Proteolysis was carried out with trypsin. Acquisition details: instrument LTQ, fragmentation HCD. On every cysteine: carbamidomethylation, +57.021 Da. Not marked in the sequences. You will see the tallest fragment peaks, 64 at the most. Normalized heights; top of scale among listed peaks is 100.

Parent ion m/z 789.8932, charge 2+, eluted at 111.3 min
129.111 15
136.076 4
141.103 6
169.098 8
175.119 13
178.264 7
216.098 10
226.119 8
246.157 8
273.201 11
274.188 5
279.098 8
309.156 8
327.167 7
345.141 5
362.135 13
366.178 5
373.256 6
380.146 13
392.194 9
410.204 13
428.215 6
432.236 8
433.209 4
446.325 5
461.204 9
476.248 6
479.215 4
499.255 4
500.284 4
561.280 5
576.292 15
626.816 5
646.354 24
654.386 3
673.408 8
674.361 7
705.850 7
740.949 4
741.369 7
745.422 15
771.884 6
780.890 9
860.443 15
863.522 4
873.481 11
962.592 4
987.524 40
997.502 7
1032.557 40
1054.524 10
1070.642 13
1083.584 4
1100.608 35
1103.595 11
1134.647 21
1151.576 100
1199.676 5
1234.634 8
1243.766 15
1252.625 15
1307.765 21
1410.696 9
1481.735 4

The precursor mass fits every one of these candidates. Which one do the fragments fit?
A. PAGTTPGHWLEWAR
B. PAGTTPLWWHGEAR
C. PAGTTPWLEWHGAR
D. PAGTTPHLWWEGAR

Chosen: A (PAGTTPGHWLEWAR). Matching the b and y ions to the spectrum gives 21 for A, 15 for B, 15 for C and 15 for D.

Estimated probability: 99%
Fragment matches: {"1151.576": "y_9", "1252.625": "y_10", "576.292": "y_9^2", "860.443": "y_6", "175.119": "y_1", "410.204": "b_5-H2O", "1054.524": "y_8", "1410.696": "y_12", "780.890": "p-H2O^2", "432.236": "y_3", "226.119": "b_3", "309.156": "b_4-H2O", "246.157": "y_2", "169.098": "b_2", "705.850": "y_12^2", "741.369": "y_13^2", "674.361": "y_5", "997.502": "y_7", "327.167": "b_4", "141.103": "a_2", "428.215": "b_5", "561.280": "y_4", "626.816": "y_10^2", "1481.735": "y_13", "499.255": "y_7^2"}